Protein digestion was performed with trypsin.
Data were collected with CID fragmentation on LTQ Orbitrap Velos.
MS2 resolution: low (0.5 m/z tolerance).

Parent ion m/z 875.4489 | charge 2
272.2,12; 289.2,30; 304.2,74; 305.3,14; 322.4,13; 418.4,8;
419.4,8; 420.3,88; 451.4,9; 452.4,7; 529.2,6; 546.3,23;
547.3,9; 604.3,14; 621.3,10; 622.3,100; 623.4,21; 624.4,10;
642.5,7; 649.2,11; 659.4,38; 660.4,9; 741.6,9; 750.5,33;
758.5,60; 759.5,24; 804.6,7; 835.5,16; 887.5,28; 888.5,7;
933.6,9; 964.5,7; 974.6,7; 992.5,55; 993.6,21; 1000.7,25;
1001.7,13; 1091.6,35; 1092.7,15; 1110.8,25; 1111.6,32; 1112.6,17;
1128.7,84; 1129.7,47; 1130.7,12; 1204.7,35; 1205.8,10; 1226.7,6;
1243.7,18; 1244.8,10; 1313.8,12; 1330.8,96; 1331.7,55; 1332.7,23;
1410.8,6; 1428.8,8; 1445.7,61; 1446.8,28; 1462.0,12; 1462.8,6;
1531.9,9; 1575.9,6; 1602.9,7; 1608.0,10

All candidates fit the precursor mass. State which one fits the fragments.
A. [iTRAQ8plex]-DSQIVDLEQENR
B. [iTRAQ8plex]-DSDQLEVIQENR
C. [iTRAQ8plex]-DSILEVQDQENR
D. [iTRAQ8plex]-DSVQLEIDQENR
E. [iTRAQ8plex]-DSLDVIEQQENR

B. Matching b and y ions: 12 for A, 19 for B, 13 for C, 12 for D and 12 for E.

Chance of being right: 99%
Annotation:
  622.3 b3
  1330.8 y11
  420.3 b1
  1128.7 y9
  758.5 y6
  992.5 b6
  1331.7 y11 iso1
  1129.7 y9 iso1
  659.4 y5
  1091.6 b7
  1204.7 b8
  750.5 b4
  1111.6 y9-NH3
  289.2 y2
  887.5 y7
  1000.7 y8
  759.5 y6 iso1
  546.3 y4
  623.4 b3 iso1
  993.6 b6 iso1
  1243.7 y10
  1112.6 y9-NH3 iso1
  835.5 a5
  1092.7 b7 iso1
  604.3 b3-H2O
  1001.7 y8 iso1
  1313.8 y11-NH3
  272.2 y2-NH3
  1205.8 b8 iso1
  1244.8 y10 iso1
  660.4 y5 iso1
  547.3 y4 iso1
  418.4 y3
  964.5 a6
  888.5 y7 iso1
  642.5 y5-NH3
  974.6 b6-H2O
  529.2 y4-NH3
  1226.7 y10-NH3
  1575.9 b11